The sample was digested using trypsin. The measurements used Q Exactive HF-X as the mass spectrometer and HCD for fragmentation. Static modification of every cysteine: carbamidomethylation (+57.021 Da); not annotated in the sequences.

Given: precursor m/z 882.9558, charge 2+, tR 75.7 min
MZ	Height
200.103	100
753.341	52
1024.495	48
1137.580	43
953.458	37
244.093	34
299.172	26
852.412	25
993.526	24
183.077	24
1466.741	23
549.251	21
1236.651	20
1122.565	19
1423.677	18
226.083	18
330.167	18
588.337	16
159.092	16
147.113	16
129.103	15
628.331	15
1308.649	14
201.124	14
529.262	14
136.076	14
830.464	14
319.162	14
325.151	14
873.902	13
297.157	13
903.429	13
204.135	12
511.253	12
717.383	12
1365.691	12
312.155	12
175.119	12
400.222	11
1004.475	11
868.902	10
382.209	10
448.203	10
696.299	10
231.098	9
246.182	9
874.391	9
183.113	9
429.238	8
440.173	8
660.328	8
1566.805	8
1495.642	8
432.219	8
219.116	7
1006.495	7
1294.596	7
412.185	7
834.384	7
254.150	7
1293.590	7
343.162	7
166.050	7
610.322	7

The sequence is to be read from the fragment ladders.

Taking the precursor at m/z 882.9558 with its charge of 2+, we get a neutral mass of 1763.897 Da.

y-ion ladder, read starting at the C-terminus, from H2O plus a proton (19.018):
y1 147.113: +128.095 = K
y2 204.135: +57.022 = G
y3 319.162: +115.027 = D
y4 448.203: +129.041 = E
y5 549.251: +101.048 = T
y7 753.341: +204.090 = a gap consistent with F + G
y8 852.412: +99.071 = V
y9 953.458: +101.046 = T
y10 1024.495: +71.037 = A
y11 1137.580: +113.085 = L/I
y12 1236.651: +99.071 = V
y13 1365.691: +129.040 = E
y14 1466.741: +101.050 = T
The whole peptide (MH+) lies 298.16 above the last y ion, matching an unresolved gap

The b-ion series, read from the N-terminus, with a start of 1.007 (one proton):
b2 200.103: +199.096 = a gap consistent with A + Q
b3 299.172: +99.069 = V
b4 400.222: +101.050 = T
b5 529.262: +129.040 = E
b6 628.331: +99.069 = V

What the steps support is [199.096]VTEVLATV[204.090]TEDGK; they leave the rest open. Any L could be I.

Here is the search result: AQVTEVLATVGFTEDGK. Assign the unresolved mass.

- AQ: calculated 199.096, observed 199.096
- GF: calculated 204.090, observed 204.090
Peptide mass: 1763.894 Da (calculated).

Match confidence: almost certain, 99%
Labelled peaks: 129.103 (y1-H2O), 147.113 (y1), 183.077 (b2-NH3), 183.113 (int VT-H2O), 200.103 (b2), 201.124 (int VT), 204.135 (y2), 231.098 (int TE), 299.172 (b3), 312.155 (int VTE-H2O), 319.162 (y3), 330.167 (int VTE), 382.209 (b4-H2O), 400.222 (b4), 429.238 (int VTEV), 448.203 (y4), 511.253 (b5-H2O), 529.262 (b5), 549.251 (y5), 610.322 (b6-H2O), 628.331 (b6), 753.341 (y7), 852.412 (y8), 953.458 (y9), 1006.495 (y10-H2O), 1024.495 (y10), 1137.580 (y11), 1236.651 (y12), 1365.691 (y13), 1466.741 (y14)